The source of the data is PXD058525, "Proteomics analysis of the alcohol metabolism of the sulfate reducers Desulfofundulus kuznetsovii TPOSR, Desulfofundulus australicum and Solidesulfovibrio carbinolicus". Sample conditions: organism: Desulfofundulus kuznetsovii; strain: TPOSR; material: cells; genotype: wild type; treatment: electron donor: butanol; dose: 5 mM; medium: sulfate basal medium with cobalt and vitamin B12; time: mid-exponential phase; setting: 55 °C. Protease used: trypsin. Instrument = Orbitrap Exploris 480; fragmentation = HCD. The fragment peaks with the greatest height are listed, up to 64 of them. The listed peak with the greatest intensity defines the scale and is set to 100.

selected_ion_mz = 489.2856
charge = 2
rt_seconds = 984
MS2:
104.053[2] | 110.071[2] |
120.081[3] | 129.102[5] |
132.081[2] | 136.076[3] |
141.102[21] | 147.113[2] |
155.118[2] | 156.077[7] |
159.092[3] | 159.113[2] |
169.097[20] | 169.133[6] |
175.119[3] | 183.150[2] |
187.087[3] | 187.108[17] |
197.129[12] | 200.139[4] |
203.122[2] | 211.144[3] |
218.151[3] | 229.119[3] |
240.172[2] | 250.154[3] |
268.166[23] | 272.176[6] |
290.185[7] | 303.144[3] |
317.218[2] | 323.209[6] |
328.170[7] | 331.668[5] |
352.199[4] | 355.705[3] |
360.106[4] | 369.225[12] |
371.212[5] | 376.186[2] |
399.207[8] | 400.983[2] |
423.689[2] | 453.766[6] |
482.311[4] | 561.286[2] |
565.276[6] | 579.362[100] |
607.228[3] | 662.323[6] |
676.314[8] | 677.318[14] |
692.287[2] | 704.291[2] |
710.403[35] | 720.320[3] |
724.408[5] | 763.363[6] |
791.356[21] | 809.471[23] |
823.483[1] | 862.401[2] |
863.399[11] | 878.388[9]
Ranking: {"APVMPLPPR": "near certain, 99%"}
PTMs: none
Elemental formula: C45H76N12O10S
Calculated monoisotopic mass: 976.5528 Da
Mass error: +3.9 ppm
Share of listed intensity explained: 63%
Cleavages seen: 8 of 8
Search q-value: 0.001
Observed mass: 976.557 Da
Interpreted peaks:
- 175.119: y1
- 272.176: y2
- 369.225: y3
- 482.311: y4
- 579.362: y5
- 290.185: y5++
- 710.403: y6
- 355.705: y6++
- 809.471: y7
- 453.766: y8++
- 169.097: b2
- 268.166: b3
- 399.207: b4
- 352.199: y3-NH3
- 250.154: b3-H2O
- 141.102: a2
- 240.172: a3
- 371.212: a4
- 169.133: int PV-CO
- 183.150: int PL-CO
- 197.129: int PV
- 211.144: int PL
- 328.170: int PVM
- 104.053: Imm-M